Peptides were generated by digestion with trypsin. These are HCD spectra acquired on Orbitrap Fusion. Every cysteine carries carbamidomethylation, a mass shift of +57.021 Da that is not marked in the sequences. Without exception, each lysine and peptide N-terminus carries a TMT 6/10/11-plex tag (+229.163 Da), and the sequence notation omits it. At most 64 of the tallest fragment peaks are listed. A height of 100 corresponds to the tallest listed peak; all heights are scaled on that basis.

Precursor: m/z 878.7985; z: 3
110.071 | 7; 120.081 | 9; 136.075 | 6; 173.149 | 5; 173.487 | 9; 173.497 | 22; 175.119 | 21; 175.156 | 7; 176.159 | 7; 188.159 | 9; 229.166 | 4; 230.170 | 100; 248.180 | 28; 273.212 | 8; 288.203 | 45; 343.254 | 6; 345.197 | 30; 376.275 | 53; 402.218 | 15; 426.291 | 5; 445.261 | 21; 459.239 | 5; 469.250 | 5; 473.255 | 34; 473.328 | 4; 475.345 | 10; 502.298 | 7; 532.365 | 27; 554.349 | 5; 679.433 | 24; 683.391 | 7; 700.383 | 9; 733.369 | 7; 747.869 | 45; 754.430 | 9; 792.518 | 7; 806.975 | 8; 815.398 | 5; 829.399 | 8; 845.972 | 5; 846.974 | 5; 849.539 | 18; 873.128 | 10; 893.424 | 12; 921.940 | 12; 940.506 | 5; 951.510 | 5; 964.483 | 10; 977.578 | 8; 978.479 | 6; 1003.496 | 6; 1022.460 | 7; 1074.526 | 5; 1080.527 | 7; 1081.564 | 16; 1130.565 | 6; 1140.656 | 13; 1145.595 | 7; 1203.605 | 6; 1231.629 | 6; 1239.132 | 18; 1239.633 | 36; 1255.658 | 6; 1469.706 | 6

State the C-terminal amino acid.
K, lysine.

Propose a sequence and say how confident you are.
DGAPYCEKDYQGLFGVK
Assignment confidence: very high

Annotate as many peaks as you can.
{"120.081": "immonium F", "136.075": "immonium Y", "230.170": "intact tag", "345.197": "b1", "376.275": "y1", "402.218": "b2", "445.261": "a3", "473.255": "b3", "475.345": "y2", "532.365": "y3", "679.433": "y4", "733.369": "b5", "747.869": "b9(2+)", "792.518": "y5", "806.975": "y10(2+)", "829.399": "b10(2+)", "849.539": "y6", "873.128": "precursor-NH3(3+)", "893.424": "b11(2+)", "921.940": "b12(2+)", "951.510": "y12(2+)", "978.479": "b13(2+)", "1080.527": "b15(2+)", "1081.564": "y14(2+)", "1140.656": "y8", "1145.595": "y16(2+)"}

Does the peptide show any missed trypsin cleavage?
Missed sites: 1, after K8.

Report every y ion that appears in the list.
y1, y2, y3, y4, y5, y6, y8, y10, y12, y14 and y16.

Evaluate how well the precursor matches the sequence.
The calculated value is m/z 878.7995, and the resulting error is -1.2 ppm.